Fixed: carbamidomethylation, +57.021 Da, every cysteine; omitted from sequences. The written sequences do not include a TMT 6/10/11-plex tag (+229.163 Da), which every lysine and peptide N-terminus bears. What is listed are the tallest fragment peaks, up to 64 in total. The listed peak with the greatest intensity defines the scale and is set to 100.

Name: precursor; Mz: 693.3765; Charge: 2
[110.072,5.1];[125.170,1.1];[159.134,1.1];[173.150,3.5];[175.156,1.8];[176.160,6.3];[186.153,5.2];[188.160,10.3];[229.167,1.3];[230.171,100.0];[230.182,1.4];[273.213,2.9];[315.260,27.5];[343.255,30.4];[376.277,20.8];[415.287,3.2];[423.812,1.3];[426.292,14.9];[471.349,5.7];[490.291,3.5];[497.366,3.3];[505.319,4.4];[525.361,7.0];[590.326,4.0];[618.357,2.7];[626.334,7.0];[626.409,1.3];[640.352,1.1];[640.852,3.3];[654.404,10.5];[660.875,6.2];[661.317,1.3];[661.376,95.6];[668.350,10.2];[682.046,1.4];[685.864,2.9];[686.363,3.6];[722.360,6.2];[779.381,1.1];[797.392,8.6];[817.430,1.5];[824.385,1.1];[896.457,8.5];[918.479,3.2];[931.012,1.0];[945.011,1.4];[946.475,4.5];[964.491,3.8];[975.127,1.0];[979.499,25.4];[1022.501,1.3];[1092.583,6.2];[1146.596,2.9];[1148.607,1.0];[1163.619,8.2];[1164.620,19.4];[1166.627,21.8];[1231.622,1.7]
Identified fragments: 376.28: y1 +K, 505.32: y2 +E, 668.35: y3 +M[+31.9898], 797.39: y4 +E, 896.46: y5 +V, 343.26: b1 +L, 490.29: b2 +M[+15.9949], 779.38: y4-H2O, 979.50: y6-CH4SO, 426.29: b2-CH4SO, 525.36: b3-CH4SO, 654.40: b4-CH4SO, 817.43: b5-CH4SO, 946.48: b6-CH4SO, 315.26: a1, 661.38: p-CH4SO 2+, 230.17: tag ion
Ranked matches:
1. LM[+15.9949]VEM[+31.9898]EK - very likely
Theoretical neutral mass: 1384.7348 Da
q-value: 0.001
Organism: Mus musculus
Neutral mass: 1384.738 Da
Order not fixed by the main ion series: none

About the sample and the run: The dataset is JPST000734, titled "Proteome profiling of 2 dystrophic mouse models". The sample originates from Mus musculus. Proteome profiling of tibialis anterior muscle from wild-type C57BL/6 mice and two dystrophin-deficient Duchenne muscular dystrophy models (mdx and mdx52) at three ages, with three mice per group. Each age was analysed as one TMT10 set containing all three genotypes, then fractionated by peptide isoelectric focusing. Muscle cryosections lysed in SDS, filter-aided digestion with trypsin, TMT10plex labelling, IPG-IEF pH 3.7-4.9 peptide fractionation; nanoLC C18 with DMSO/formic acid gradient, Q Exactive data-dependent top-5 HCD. Sample conditions: strain: C57BL/6 background; material: tibialis anterior muscle; health: mixed: healthy and Duchenne muscular dystrophy models; time: 80 weeks of age; multiplexed genotypes: wild type, mdx, mdx52 (3 mice each); fraction: IEF fraction 61. Proteins were cut into peptides with trypsin. Which instrument and fragmentation? Q Exactive and HCD.